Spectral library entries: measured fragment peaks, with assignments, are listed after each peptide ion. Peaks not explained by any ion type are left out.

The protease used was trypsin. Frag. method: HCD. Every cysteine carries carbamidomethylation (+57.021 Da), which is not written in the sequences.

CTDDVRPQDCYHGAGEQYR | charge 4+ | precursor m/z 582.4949
175.119 196 y1 / 217.082 86 int TD / 234.090 190 a2 / 262.085 112 b2 / 459.214 81 y8²⁺
459.717 92 y8²⁺ isotope / 466.239 134 y3 / 492.137 161 b4 / 535.224 78 b9-H2O²⁺ / 577.992 223 precursor-H2O⁴⁺
578.241 380 precursor-H2O⁴⁺ isotope / 578.491 270 precursor-H2O⁴⁺ 2nd isotope / 579.589 192 y14³⁺ / 612.613 687 y15³⁺ / 620.762 84 y10²⁺
650.953 158 y16³⁺ / 652.301 150 y5 / 689.297 633 y17³⁺ / 722.981 145 y18³⁺ / 723.319 299 y18³⁺ isotope
780.362 999 y7 / 917.418 195 y8
Confidence: firm, 99%

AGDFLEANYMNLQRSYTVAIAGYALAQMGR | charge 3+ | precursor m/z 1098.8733
175.119 122 y1 / 232.140 138 y2 / 235.108 75 int YA / 244.093 300 b3 / 292.129 78 int AGY
363.166 152 a4 / 363.180 77 y3 / 391.162 85 b4 / 476.251 110 a5 / 491.239 228 y4
504.244 100 b5 / 562.276 318 y5 / 633.285 82 b6 / 675.360 253 y6 / 746.397 259 y7
909.461 253 y8 / 966.482 999 y9 / 987.953 71 b17²⁺ / 1028.485 106 b18-H2O²⁺ / 1028.983 206 b18-NH3²⁺
1037.518 823 y10 / 1064.500 92 b19-NH3²⁺ / 1073.006 252 b19²⁺ / 1092.074 85 y20²⁺ / 1129.549 224 b20²⁺
1150.603 351 y11 / 1156.561 93 b21-NH3²⁺ / 1157.594 97 y21²⁺ / 1165.067 229 b21²⁺ / 1165.569 374 b21²⁺ isotope
1221.641 313 y12 / 1296.149 117 y23²⁺ / 1296.647 214 y23²⁺ isotope / 1310.627 76 b24²⁺ / 1311.131 134 b24²⁺ isotope
1320.713 100 y13 / 1331.665 146 y24²⁺ / 1332.165 291 y24²⁺ isotope / 1396.189 211 y25²⁺ / 1402.689 77 b26²⁺
1421.755 132 y14 / 1452.728 74 y26²⁺
Confidence: firm, 99%